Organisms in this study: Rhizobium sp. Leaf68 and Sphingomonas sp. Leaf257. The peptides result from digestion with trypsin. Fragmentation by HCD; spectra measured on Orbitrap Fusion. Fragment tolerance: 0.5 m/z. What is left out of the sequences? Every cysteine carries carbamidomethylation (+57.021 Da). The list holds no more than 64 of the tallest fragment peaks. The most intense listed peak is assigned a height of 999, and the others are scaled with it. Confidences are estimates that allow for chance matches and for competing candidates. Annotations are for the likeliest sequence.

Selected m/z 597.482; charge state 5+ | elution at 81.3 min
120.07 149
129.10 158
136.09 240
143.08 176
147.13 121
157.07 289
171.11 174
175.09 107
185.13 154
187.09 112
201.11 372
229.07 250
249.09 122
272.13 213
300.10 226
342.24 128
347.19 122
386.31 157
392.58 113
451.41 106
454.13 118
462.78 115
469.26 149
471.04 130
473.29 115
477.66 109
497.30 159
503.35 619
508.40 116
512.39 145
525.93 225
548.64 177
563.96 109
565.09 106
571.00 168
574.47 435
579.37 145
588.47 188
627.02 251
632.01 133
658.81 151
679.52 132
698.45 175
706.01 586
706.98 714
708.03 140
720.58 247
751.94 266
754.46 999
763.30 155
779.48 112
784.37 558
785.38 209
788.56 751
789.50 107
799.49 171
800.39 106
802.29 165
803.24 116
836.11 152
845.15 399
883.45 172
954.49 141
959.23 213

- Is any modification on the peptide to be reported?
  None to report.

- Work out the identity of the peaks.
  {"175.09": "y1", "347.19": "y3", "799.49": "y7", "627.02": "y11++", "706.98": "y12++", "788.56": "y13++", "845.15": "y14++", "959.23": "y16++", "272.13": "b2", "185.13": "b3++", "497.30": "b4", "249.09": "b4++", "784.37": "b7", "883.45": "b8", "954.49": "b9", "157.07": "y1-H2O", "579.37": "y5-H2O", "129.10": "a1", "136.09": "Imm-Y", "785.38": "b7 isotope", "800.39": "y7 isotope"}

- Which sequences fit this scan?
  1. RDPQGDDVAIDILYCGVCHSDLHTAR (confidence 99%)